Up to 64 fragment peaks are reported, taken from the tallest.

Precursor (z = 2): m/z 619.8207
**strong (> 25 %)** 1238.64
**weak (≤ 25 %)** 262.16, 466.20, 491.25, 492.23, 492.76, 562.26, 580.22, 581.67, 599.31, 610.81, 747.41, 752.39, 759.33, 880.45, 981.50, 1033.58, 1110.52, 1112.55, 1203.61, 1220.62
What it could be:
#1 KETQFLTESR (confidence 0.90)
Mods: none; Chemical formula: C53H87N15O19; Monoisotopic mass: 1237.6303 Da; Mass error: -2.8 ppm; Bonds covered: 5 of 9; Organism: Flavobacterium johnsoniae; Order not fixed by the main ion series: F5-L6, T7-R10
Peak assignments: y8++ = 491.25, y4 = 492.23, parent-H2O++ = 610.81, b6 = 747.41, y6 = 752.39, y7 = 880.45, y8 = 981.50, y9 = 1110.52, parent = 1238.64

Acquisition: The sample analysed here came from Flavobacterium johnsoniae. Sample conditions: medium: CYE medium. The protease used was trypsin. The instrument was timsTOF Pro.